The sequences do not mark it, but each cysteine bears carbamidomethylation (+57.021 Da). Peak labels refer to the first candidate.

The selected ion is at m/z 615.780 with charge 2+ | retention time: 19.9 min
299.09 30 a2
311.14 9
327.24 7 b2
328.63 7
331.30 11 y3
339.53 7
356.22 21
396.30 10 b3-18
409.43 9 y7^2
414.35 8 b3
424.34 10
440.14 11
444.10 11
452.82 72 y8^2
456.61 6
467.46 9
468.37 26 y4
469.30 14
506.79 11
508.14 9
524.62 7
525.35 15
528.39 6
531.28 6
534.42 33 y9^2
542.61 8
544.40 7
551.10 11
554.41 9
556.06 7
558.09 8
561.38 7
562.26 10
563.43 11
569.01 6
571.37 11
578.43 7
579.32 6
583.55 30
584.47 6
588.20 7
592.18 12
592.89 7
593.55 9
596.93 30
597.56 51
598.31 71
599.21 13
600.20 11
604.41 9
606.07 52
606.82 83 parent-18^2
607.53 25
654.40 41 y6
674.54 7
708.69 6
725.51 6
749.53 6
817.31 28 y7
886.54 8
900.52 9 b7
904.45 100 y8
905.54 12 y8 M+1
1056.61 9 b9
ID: YYSYADHGVR
Certainty: 99%
Modifications: none
Molecular formula: C56H75N15O17
Theoretical neutral mass: 1229.5465 Da
Explained intensity: 44%
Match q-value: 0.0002
Precursor neutral mass: 1229.545 Da

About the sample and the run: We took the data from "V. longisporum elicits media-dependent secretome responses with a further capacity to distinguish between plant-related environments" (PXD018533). This one is from Verticillium longisporum. Sample details: strain: Vl43; material: culture supernatant (exoproteome); medium: simulated xylem medium; time: 4 days in test medium after 4 days pre-culture. Digestion protease: trypsin. For these measurements the instrument was LTQ Orbitrap Velos and fragmentation was done by CID. Expect fragment mass errors of up to 0.5 m/z.